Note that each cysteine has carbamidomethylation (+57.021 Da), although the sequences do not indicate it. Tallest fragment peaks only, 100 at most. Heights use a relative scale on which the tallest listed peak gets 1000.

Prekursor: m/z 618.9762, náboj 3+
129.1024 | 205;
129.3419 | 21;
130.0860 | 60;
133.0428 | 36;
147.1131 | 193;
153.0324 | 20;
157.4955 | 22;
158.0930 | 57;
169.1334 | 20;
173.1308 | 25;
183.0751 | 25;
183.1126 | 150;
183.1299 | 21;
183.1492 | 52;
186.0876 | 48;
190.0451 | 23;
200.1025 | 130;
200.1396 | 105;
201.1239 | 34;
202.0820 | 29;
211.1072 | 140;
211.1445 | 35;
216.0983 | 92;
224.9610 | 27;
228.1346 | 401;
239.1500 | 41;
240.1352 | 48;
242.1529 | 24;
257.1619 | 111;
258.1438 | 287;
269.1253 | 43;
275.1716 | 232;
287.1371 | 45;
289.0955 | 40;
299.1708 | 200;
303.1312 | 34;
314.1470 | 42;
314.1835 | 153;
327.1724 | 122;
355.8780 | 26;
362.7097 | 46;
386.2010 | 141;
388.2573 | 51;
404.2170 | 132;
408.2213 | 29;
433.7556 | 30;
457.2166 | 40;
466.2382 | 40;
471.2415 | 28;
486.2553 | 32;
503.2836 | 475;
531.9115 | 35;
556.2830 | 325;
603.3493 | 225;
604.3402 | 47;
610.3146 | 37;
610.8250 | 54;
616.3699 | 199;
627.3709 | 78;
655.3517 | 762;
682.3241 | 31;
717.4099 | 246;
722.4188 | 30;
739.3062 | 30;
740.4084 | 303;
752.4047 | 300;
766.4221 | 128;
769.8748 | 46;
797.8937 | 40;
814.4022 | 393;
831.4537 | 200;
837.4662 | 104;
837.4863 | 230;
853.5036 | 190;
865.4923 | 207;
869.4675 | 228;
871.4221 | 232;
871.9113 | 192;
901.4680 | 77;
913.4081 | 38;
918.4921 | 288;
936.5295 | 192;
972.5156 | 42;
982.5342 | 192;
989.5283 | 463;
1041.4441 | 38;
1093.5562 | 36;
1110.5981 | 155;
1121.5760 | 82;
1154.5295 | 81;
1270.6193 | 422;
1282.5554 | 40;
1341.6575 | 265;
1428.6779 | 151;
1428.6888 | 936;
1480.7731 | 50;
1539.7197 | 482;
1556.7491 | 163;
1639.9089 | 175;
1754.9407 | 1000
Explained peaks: 147.1131 = y1 +K, 275.1716 = y2 +Q, 388.2573 = y3 +I, 603.3493 = y5 +SQ, 740.4084 = y6 +H, 853.5036 = y7 +L, 982.5342 = y8 +E, 1110.5981 = y9 +Q, 1270.6193 = y10 +C, 1341.6575 = y11 +A, 1428.6888 = y12 +S, 1556.7491 = y13 +Q, 814.4022 = y14²⁺ +A, 871.4221 = y15²⁺ +N, 228.1346 = b2 +IN, 299.1708 = b3 +A, 129.1024 = y1-H2O, 130.0860 = y1-NH3, 257.1619 = y2-H2O, 258.1438 = y2-NH3, 1093.5562 = y9-NH3, 1539.7197 = y13-NH3, 769.8748 = y13-H2O²⁺, 211.1072 = b2-NH3, 200.1396 = a2, 269.1253 = internal AQS-H2O, 287.1371 = internal AQS, 314.1470 = internal NAQ, 466.2382 = internal LHSQ, 133.0428 = imm C(cam)
Match: INAQSACQELHSQIQK
Reliability: 99%
Elemental formula: C76H127N25O27S | Precursor mass error: +0.7 ppm | Matched intensity: 42% | Bond coverage: 14 of 15 | Taxon: Trichoplusia ni | Precursor neutral mass: 1853.907 Da

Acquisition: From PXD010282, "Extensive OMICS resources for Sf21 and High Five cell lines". Species in the dataset: Spodoptera frugiperda and Trichoplusia ni. Proteins were cut into peptides with trypsin. These are deconvoluted peaks, so an ion of higher charge, the precursor included, can appear at its 1+ m/z.